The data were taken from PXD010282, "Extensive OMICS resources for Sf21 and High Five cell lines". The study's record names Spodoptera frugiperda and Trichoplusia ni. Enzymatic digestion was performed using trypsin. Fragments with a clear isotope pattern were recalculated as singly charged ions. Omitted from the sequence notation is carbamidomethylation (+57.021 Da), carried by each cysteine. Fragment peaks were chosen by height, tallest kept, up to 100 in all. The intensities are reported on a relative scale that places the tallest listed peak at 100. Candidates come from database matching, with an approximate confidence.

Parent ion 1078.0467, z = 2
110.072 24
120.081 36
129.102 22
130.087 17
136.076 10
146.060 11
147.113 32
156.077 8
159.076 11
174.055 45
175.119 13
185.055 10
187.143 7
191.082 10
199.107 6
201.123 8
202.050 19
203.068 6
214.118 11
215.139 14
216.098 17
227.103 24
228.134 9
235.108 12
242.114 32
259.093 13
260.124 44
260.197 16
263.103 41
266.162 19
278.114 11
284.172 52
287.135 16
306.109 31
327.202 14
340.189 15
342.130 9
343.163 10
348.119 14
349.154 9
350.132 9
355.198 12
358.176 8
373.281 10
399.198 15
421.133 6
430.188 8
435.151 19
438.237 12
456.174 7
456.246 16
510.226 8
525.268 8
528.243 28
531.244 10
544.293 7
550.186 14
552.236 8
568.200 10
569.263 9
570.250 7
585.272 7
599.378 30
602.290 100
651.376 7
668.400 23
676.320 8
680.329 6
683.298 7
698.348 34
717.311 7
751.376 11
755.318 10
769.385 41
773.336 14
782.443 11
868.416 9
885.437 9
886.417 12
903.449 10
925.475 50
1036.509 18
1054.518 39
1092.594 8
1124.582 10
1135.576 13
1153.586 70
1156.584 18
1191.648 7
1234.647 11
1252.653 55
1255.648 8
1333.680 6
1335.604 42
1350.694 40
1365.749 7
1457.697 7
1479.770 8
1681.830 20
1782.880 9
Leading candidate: TGTLTSDNLVVEGVAGIEDHK
Confidence in the match: very strong, 99%
Mods: none
Molecular formula: C91H151N25O35
Precursor error: -0.7 ppm
Explained intensity: 48%
Cleavages seen: 16 of 20
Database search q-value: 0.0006
Observed mass: 2154.079 Da
Peak annotations: y1 = 147.113, y2 = 284.172, y3 = 399.198, y4 = 528.243, y6 = 698.348, y7 = 769.385, y9 = 925.475, y10 = 1054.518, y11 = 1153.586, y12 = 1252.653, y13 = 1365.749, y14 = 1479.770, y16 = 1681.830, y17 = 1782.880, b2 = 159.076, b3 = 260.124, b7 = 676.320, b9 = 903.449, y1-H2O = 129.102, y1-NH3 = 130.087, y2-H2O = 266.162, y4-H2O = 510.226, y7-H2O = 751.376, y10-H2O = 1036.509, y11-H2O = 1135.576, y12-H2O = 1234.647, b3-H2O = 242.114, b4-H2O = 355.198, b5-H2O = 456.246, b8-NH3 = 773.336, b9-H2O = 885.437, b9-NH3 = 886.417, SD-H2O internal = 185.055, TL-CO internal = 187.143, SD internal = 203.068, TL internal = 215.139, NL internal = 228.134, NLV internal = 327.202, DNL internal = 343.163, Imm-H = 110.072